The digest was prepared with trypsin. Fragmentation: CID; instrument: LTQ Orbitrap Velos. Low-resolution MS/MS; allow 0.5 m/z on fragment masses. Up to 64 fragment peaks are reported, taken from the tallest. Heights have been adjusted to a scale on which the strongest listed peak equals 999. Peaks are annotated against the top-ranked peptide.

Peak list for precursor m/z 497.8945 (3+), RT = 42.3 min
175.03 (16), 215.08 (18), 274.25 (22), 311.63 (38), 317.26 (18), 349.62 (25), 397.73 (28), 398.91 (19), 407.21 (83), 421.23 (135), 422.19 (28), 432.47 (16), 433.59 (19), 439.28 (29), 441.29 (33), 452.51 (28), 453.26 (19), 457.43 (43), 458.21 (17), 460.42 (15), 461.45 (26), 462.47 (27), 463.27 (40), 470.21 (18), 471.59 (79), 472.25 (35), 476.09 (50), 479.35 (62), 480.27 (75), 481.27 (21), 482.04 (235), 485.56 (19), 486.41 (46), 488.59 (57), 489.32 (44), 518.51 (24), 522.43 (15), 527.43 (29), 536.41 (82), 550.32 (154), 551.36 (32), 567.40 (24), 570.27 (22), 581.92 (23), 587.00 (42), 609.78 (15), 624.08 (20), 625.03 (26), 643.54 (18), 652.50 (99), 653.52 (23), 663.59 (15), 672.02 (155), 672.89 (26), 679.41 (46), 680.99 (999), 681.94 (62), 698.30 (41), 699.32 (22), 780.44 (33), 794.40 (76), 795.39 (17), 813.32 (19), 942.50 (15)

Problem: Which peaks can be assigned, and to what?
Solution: y_2 +VR = 274.25, y_3 +F = 421.23, y_4 +E = 550.32, y_5 +E = 679.41, y_6 +D = 794.40, y_6²⁺ = 397.73, y_8²⁺ +LQ = 518.51, y_9²⁺ +H = 587.00, y_10²⁺ +M = 652.50, y_11²⁺ +G = 680.99, b_5 = 570.27, b_6 +Q = 698.30, b_7 +D = 813.32, b_7²⁺ = 407.21, b_9²⁺ +EE = 536.41, y_11-H2O²⁺ = 672.02, y_3 13C = 422.19, y_4 13C = 551.36, b_6 13C = 699.32

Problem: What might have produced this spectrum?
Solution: MGMHLQDEEFVR
Chance of being right: 99%
Other contenders: none

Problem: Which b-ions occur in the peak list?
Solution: b5, b6, b7 and b9.

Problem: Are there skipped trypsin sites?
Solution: Zero missed sites.

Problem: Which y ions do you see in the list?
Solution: y2, y3, y4, y5, y6, y8, y9, y10 and y11.